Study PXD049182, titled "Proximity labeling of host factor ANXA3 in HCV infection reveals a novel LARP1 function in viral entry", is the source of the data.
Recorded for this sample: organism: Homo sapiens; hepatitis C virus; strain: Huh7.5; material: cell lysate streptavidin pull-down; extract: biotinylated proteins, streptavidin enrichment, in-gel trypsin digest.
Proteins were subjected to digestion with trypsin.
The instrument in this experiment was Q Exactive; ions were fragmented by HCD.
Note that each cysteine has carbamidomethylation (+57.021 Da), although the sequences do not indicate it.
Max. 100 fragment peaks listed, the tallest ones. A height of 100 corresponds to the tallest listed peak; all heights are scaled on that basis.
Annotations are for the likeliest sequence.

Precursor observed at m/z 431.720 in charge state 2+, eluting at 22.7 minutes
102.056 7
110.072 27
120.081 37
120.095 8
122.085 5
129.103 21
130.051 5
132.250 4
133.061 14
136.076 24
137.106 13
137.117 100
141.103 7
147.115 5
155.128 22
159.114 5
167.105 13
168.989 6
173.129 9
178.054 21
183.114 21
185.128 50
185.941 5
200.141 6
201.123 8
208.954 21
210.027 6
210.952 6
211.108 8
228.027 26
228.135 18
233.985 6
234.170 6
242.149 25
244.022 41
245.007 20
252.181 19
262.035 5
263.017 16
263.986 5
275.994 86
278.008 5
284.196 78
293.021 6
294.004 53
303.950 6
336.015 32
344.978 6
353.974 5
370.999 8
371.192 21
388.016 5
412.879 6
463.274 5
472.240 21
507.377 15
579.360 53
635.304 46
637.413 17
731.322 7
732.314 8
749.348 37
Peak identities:
- 185.128: y1+ +R[Label:13C(6)15N(4)]
- 242.149: y2+ +G
- 371.192: y3+ +E
- 472.240: y4+ +T
- 635.304: y5+ +Y
- 749.348: y6+ +N
- 228.135: b2+ +IN
- 732.314: y6-NH3+
- 211.108: b2-NH3+
- 200.141: a2+
- 102.056: immonium E
- 136.076: immonium Y
Candidates:
  INYTEGR[Label:13C(6)15N(4)]: secure, 99%
Modified residues: a heavy SILAC label on R7; Theoretical neutral mass: 861.4220 Da; Explained intensity: 22%; Source protein: Glucose-6-phosphate isomerase (GPI, P06744)